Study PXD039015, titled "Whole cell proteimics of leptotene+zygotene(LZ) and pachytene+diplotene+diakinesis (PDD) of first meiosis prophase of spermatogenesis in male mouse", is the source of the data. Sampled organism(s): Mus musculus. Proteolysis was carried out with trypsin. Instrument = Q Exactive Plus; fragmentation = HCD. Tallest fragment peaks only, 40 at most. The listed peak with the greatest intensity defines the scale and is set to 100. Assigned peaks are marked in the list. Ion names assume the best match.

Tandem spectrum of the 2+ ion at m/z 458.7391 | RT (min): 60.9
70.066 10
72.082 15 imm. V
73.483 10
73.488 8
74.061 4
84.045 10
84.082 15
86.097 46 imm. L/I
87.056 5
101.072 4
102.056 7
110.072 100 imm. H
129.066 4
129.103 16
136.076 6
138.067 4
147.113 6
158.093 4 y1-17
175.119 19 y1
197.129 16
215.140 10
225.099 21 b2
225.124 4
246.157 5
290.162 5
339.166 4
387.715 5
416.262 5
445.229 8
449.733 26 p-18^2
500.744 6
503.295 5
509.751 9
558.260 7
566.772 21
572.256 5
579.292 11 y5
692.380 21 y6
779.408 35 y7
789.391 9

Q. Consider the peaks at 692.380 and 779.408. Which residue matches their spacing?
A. The separation is 87.028, consistent with serine (S) at residue mass 87.032.

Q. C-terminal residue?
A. That is arginine (R).

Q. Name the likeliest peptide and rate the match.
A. HSLSMSVR - almost certain, 98%